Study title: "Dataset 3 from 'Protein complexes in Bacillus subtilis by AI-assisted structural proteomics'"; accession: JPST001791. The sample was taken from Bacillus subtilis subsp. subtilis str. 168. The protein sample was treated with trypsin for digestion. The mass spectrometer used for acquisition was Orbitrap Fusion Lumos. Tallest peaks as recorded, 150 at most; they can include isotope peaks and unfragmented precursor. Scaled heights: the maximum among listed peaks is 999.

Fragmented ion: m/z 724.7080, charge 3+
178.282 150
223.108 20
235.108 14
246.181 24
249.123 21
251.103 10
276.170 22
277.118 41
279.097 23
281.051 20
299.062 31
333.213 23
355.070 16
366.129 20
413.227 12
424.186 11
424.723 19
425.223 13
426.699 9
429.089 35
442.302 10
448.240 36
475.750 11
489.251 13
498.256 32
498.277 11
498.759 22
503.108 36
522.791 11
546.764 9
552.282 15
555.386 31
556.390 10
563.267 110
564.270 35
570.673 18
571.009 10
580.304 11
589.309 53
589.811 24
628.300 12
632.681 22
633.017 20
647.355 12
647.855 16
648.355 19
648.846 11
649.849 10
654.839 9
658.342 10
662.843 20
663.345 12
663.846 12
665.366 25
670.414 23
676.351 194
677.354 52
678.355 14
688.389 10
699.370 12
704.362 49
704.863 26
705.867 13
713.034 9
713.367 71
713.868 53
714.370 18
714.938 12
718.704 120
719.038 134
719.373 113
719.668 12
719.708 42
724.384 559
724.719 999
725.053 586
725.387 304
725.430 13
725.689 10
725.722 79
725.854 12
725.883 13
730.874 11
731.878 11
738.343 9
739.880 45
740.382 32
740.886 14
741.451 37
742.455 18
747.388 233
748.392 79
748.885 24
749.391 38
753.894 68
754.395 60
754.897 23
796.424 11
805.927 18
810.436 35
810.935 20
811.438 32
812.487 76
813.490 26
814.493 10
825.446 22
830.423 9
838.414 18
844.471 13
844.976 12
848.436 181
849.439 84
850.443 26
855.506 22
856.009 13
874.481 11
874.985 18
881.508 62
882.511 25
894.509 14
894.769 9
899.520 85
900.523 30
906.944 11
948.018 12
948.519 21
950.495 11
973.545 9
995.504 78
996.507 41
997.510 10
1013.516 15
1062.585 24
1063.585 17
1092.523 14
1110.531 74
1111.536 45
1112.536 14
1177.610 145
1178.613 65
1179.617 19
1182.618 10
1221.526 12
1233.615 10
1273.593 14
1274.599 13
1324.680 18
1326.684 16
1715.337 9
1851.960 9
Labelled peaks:
y2 246.181
y3 333.213
y4 448.240
y5 563.267
y6 676.351
y7 747.388
y8 848.436
y8^2 424.723
y9 995.504
y9^2 498.256
y10 1110.531
y11 1273.593
b4 442.302
b5 555.386
b6 670.414
b7 741.451
b8 812.487
b9 899.520
b10 1062.585
b11 1177.610
b11^2 589.309
b12 1324.680
b12^2 662.843
b13^2 713.367
y6-H2O 658.342
y8-H2O 830.423
y9-H2O^2 489.251
y10-H2O 1092.523
y10-H2O^2 546.764
y11-H2O^2 628.300
b9-H2O 881.508
b10-H2O^2 522.791
b11-H2O^2 580.304
b13-H2O^2 704.362
b14-H2O^2 739.880
b15-H2O^2 796.424
precursor-H2O^3 718.704
int. SY-CO 223.108
int. FT 249.123
int. SY 251.103
int. YD 279.097
int. SYD 366.129
y8^2 iso1 425.223
y9^2 iso1 498.759
b5 iso1 556.390
y5 iso1 564.270
b11^2 iso1 589.811
b12^2 iso1 663.345
b12^2 iso2 663.846
y6 iso1 677.354
y6 iso2 678.355
b13-H2O^2 iso1 704.863
b13^2 iso1 713.868
b13^2 iso2 714.370
precursor-H2O^3 iso1 719.038
precursor-H2O^3 iso2 719.373
precursor-H2O^3 iso3 719.708
b14-H2O^2 iso1 740.382
b14-H2O^2 iso2 740.886
b7 iso1 742.455
y7 iso1 748.392
y7 iso2 749.391
b8 iso1 813.490
b8 iso2 814.493
y8 iso1 849.439
y8 iso2 850.443
b9-H2O iso1 882.511
b9 iso1 900.523
y9 iso1 996.507
y9 iso2 997.510
b10 iso1 1063.585
y10 iso1 1111.536
y10 iso2 1112.536
b11 iso1 1178.613
b11 iso2 1179.617
y11 iso1 1274.599
Peptide matches: {"KLTVLDAASYDFTAIDDSVK": "99%"}
Modified residues: none | Calculated monoisotopic mass: 2171.0998 Da | Precursor error: +1.1 ppm | Bonds covered: 15 of 19 | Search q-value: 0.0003 | Taxon: Bacillus subtilis | Observed mass: 2171.102 Da | Residues the ladder does not order: K1-V4, V19-K20